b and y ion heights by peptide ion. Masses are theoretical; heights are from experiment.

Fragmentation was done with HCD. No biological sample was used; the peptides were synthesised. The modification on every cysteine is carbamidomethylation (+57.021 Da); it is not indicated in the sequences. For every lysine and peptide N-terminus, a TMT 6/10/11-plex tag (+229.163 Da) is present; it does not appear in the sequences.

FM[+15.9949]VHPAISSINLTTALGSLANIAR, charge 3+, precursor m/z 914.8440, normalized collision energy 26
914.995 : 100.0 b15^2
801.458 : 62.5 y8
721.887 : 50.0 b11^2
778.429 : 50.0 b12^2
914.542 : 37.5 y9
1187.674 : 37.5 y12
521.291 : 25.0 b7^2
760.401 : 25.0 b4
985.579 : 25.0 y10
1086.627 : 25.0 y11
1414.801 : 25.0 y14
464.749 : 12.5 b6^2
744.436 : 12.5 y7
828.953 : 12.5 b13^2
879.477 : 12.5 b14^2
971.537 : 12.5 b16^2

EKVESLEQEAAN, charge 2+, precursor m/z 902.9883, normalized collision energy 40
637.374 : 100.0 b7^2
701.403 : 87.0 b8^2
765.924 : 56.0 b9^2
572.853 : 42.0 b6^2
133.061 : 20.0 y1
716.471 : 15.0 b2
1031.614 : 14.0 b5
944.582 : 13.0 b4
1273.740 : 11.0 b7
359.213 : 10.0 b1
815.539 : 10.0 b3
1144.698 : 10.0 b6
204.098 : 9.0 y2
801.443 : 7.0 b10^2
275.135 : 2.0 y3
1401.799 : 2.0 b8

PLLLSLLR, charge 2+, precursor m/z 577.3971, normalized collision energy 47
175.119 : 100.0 y1
553.391 : 74.0 b3
440.307 : 57.0 b2
753.507 : 45.0 b5
666.475 : 42.0 b4
601.403 : 12.0 y5
288.203 : 11.0 y2
488.319 : 10.0 y4
714.487 : 10.0 y6
401.287 : 6.0 y3
827.571 : 6.0 y7
866.591 : 4.0 b6
327.223 : 3.0 b1

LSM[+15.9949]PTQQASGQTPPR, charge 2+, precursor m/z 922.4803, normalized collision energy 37
430.286 : 100.0 b2
343.254 : 98.0 b1
1267.639 : 97.0 y12
369.224 : 77.0 y3
1069.538 : 28.0 y10
813.421 : 27.0 y8
577.322 : 24.0 b3
175.119 : 22.0 y1
742.384 : 21.0 y7
941.480 : 20.0 y9
655.352 : 16.0 y6
470.272 : 12.0 y4
1170.586 : 9.0 y11
272.172 : 7.0 y2
1031.539 : 5.0 b7
598.331 : 4.0 y5
634.323 : 4.0 y12^2
775.422 : 4.0 b5
903.481 : 4.0 b6
1501.706 : 4.0 y14
1102.576 : 2.0 b8
1414.674 : 2.0 y13